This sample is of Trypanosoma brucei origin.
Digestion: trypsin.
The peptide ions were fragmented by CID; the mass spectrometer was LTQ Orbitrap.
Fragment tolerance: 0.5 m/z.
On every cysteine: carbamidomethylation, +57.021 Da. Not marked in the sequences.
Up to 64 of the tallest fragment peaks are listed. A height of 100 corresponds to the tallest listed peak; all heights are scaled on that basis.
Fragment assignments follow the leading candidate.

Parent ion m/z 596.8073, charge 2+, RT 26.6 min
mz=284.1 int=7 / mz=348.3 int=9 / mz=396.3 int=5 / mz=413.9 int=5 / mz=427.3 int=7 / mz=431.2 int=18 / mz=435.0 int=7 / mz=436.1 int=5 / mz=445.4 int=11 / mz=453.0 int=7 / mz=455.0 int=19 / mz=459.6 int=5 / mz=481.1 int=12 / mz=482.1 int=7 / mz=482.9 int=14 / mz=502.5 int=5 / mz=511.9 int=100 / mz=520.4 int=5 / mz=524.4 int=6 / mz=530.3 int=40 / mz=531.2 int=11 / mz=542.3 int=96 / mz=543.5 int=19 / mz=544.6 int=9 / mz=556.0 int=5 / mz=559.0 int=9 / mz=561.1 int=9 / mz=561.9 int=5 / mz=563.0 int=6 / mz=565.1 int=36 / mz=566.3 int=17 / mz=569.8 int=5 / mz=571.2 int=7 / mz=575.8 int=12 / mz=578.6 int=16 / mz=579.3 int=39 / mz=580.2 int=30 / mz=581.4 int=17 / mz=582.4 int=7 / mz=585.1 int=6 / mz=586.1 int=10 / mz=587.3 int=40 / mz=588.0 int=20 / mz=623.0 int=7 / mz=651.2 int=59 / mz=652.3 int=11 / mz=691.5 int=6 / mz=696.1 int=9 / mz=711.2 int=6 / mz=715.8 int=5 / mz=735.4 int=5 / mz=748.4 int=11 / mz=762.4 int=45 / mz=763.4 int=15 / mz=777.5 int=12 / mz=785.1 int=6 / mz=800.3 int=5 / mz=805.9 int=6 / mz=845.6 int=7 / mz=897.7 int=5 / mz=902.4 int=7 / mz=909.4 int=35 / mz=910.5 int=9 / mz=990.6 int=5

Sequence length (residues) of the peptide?
Its length is 12 residues.

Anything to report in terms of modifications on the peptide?
Reportable modification: yes; oxidation on M4.

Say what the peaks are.
348.3 y4; 445.4 y5; 542.3 y6; 762.4 y8; 909.4 y9; 511.9 y10++; 284.1 b3; 431.2 b4; 651.2 b6; 748.4 b7; 902.4 b9; 427.3 y5-H2O; 524.4 y6-H2O; 566.3 a5; 588.0 prec-H2O++; 543.5 y6 iso1; 652.3 b6 iso1; 763.4 y8 iso1; 910.5 y9 iso1

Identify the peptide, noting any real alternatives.
* GILM(ox)YGPPGSGK | 0.99

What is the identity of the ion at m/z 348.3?
Ion y4 is the peak at m/z 348.3: the last 4 residues (GSGK), charge 1+.

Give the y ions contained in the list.
y4, y5, y6, y8, y9 and y10.

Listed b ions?
b3, b4, b6, b7 and b9.

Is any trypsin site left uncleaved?
None present.